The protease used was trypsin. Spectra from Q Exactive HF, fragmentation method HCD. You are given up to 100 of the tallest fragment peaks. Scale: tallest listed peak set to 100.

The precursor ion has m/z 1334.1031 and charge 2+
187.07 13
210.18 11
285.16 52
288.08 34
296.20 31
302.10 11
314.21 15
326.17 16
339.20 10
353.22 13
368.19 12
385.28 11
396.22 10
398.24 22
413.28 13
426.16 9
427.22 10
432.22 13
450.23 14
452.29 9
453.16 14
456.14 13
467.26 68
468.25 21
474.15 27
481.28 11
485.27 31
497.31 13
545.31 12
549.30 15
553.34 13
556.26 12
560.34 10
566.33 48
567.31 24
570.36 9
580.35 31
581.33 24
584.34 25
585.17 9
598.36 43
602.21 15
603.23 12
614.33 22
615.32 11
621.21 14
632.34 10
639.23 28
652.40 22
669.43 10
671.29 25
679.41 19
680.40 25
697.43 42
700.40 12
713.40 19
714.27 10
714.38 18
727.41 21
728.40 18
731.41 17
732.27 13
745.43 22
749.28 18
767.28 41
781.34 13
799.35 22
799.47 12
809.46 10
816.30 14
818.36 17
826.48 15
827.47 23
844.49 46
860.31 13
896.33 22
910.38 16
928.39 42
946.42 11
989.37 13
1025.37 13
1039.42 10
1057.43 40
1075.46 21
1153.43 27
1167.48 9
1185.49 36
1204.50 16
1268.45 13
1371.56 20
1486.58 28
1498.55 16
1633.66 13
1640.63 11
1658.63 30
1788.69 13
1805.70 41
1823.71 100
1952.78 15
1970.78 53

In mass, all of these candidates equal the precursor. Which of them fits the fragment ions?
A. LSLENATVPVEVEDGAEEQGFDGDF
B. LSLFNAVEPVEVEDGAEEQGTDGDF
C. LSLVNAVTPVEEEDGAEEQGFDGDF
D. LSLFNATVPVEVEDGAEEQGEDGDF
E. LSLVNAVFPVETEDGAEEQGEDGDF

LSLVNAVFPVETEDGAEEQGEDGDF, labeled E. Series b and y, matched ions: 2 for A, 3 for B, 6 for C, 8 for D and 15 for E.

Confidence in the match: 0.99
Peak identities:
y4 453.16
y6 639.23
y7 767.28
y8 896.33
y9 1025.37
y11 1153.43
y12 1268.45
y14 1498.55
y17 1823.71
y18 1970.78
b3 314.21
b4 413.28
b6 598.36
b7 697.43
b8 844.49
y6-H2O 621.21
y7-H2O 749.28
y17-H2O 1805.70
y18-H2O 1952.78
b3-H2O 296.20
b6-H2O 580.35
b6-NH3 581.33
b7-H2O 679.41
b7-NH3 680.40
b8-H2O 826.48
b8-NH3 827.47
a4 385.28
a6 570.36
a7 669.43
VNA internal 285.16
DGD internal 288.08
EDG internal 302.10
PVE internal 326.17
LVNA internal 398.24
PVET internal 427.22
NAVF internal 432.22
PVETE internal 556.26
PVETED internal 671.29